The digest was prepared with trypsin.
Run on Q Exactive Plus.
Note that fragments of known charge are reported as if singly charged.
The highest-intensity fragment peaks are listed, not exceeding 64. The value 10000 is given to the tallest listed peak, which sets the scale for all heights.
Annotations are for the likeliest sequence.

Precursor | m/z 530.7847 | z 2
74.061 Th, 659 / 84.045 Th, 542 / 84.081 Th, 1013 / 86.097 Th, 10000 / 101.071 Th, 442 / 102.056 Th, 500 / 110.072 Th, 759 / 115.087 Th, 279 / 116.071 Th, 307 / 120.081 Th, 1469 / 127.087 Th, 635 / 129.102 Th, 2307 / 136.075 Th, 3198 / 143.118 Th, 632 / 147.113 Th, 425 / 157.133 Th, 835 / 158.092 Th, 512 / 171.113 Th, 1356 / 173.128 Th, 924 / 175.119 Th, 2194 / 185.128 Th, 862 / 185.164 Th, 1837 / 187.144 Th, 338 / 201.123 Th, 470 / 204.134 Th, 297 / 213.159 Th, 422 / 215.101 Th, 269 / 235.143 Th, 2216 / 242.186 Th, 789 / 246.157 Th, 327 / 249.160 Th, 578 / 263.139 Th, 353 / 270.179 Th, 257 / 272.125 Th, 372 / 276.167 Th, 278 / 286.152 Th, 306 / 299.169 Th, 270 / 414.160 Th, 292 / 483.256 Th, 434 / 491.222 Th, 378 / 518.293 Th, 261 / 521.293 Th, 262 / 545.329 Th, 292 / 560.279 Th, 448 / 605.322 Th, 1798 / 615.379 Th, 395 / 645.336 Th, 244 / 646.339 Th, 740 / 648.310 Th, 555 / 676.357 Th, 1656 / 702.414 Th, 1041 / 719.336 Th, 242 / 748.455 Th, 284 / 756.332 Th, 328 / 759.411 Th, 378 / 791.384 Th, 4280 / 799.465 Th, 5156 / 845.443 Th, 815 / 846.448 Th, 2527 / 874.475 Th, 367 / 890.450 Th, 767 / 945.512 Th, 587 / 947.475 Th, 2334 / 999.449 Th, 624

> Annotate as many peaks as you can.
{"175.119": "y1 +R", "276.167": "y2 +T", "518.293": "y4 +EI", "605.322": "y5 +S", "676.357": "y6 +A", "791.384": "y7 +D", "890.450": "y8 +V", "947.475": "y9 +G", "171.113": "b2 +LG", "270.179": "b3 +V", "158.092": "y1-NH3", "143.118": "a2", "242.186": "a3", "215.101": "internal VD", "272.125": "internal GVD", "74.061": "immonium T", "84.045": "immonium E-H2O", "86.097": "immonium L/I", "102.056": "immonium E"}

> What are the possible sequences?
  LGVDASEITR (prob. 99%)

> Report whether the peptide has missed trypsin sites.
There are none.

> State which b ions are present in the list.
b2 and b3.

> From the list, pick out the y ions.
y1, y2, y4, y5, y6, y7, y8 and y9.